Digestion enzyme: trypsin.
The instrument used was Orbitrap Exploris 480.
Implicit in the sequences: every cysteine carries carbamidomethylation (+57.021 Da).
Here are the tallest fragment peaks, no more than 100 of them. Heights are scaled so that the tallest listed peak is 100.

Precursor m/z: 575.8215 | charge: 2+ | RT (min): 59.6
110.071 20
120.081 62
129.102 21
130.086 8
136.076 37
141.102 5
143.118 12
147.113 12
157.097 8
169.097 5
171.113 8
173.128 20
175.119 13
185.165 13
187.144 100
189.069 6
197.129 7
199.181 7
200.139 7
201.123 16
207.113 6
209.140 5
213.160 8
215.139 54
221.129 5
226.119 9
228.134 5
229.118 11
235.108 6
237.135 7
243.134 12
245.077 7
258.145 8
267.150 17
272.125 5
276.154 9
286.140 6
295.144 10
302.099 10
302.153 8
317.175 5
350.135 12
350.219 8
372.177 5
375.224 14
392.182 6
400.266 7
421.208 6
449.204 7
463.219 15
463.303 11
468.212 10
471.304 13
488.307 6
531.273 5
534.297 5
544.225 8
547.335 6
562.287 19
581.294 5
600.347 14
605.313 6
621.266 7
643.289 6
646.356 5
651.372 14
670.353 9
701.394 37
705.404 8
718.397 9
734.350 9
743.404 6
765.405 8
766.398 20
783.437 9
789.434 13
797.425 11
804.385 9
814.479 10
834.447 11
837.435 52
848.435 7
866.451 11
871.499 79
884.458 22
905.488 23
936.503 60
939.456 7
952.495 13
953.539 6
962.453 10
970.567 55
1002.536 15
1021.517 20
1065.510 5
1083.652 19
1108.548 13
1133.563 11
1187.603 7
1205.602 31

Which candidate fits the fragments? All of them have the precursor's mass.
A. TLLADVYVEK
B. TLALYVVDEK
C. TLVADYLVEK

C; TLVADYLVEK.

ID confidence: 99%
Peak labels: y1-H2O (129.102); y1-NH3 (130.086); Imm-Y (136.076); y1 (147.113); a2 (187.144); b2-H2O (197.129); b2 (215.139); y2-H2O (258.145); y2 (276.154); int VAD (286.140); int ADY (350.135); y3 (375.224); int DYL (392.182); int VADY (449.204); int ADYL (463.219); y4 (488.307); y5 (651.372); y6 (766.398); y7 (837.435); y8 (936.503)
Probable second peptide in the scan: VGDEIEIVGLTEAPRK/3 at m/z 575.98, with b2 (157.097); b3 (272.125); y3 (400.266); y4 (471.304); y5 (600.347); b6 (643.289); y6 (701.394); y7 (814.479); y8 (871.499); y9 (970.567); y10 (1083.652)